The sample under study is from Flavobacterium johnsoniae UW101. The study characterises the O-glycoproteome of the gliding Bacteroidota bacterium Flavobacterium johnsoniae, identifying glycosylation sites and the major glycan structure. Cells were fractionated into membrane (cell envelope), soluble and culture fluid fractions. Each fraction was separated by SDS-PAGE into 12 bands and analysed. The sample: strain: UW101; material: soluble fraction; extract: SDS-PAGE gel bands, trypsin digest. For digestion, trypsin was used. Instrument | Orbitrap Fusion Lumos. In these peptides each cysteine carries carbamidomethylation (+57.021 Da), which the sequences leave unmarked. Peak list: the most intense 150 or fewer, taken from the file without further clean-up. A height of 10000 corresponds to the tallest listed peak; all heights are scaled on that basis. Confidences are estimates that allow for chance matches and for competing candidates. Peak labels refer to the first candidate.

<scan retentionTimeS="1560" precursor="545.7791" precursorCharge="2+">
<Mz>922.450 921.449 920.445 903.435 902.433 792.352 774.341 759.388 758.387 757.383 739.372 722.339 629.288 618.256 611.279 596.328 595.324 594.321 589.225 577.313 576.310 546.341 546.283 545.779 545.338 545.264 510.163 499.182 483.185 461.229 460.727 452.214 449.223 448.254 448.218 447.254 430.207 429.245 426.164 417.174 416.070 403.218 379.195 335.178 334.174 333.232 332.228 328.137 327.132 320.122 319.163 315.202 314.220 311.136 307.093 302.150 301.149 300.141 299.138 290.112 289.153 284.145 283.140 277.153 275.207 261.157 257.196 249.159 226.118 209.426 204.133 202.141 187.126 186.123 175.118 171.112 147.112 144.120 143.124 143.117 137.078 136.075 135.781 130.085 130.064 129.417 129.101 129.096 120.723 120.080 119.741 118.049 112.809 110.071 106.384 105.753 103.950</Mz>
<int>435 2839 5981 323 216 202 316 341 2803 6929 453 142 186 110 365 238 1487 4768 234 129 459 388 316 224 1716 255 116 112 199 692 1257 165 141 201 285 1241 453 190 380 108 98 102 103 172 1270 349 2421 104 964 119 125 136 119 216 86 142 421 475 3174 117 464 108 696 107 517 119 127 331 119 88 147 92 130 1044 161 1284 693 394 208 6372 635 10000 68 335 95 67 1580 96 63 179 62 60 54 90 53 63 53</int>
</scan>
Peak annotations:
y1 +K 147.112
y2 +K 275.207
y3 +G 332.228
y4 +D 447.254
y5 +F 594.321
y6 +Y 757.383
y6(2+) 379.195
y7 +Y 920.445
y7(2+) 460.727
b2 +GL 171.112
b3 +Y 334.174
y1-H2O 129.101
y1-NH3 130.085
y2-H2O 257.196
y3-H2O 314.220
y3-NH3 315.202
y4-H2O 429.245
y5-H2O 576.310
y5-NH3(2+) 289.153
y6-H2O 739.372
y7-H2O 902.433
y7-NH3(2+) 452.214
a2 143.117
p(2+) 545.779
internal-GK 186.123
internal-LY-CO 249.159
internal-LY 277.153
internal-YF-CO 283.140
internal-YY-CO 299.138
internal-DGK 301.149
internal-YF 311.136
internal-FDG 320.122
internal-YY 327.132
internal-YFD 426.164
internal-FDGK 448.218
internal-YFDG 483.185
internal-YYFD 589.225
F immonium 120.080
Y immonium 136.075
Y immonium isotope 137.078
a2 isotope 144.120
internal-GK isotope 187.126
internal-YF-CO isotope 284.145
internal-YY-CO isotope 300.141
internal-DGK isotope 302.150
internal-YY isotope 328.137
y3 isotope 333.232
b3 isotope 335.178
y4 isotope 448.254
internal-FDGK isotope 449.223
y7(2+) isotope 461.229
y5-H2O isotope 577.313
y5 isotope 595.324
y5 2nd isotope 596.328
y6 isotope 758.387
y6 2nd isotope 759.388
y7 isotope 921.449
y7 2nd isotope 922.450
Likeliest peptide: GLYYFDGKK
Probability: 0.99
Mods: none | Chemical formula: C53H75N11O14 | Theoretical neutral mass: 1089.5495 Da | Matched intensity: 90% | Bond coverage: 7 of 8 | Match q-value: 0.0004 | Source protein: histidine kinase (Fjoh_4193, A5FC73) | Protein positions: 602-610 | Observed mass: 1089.544 Da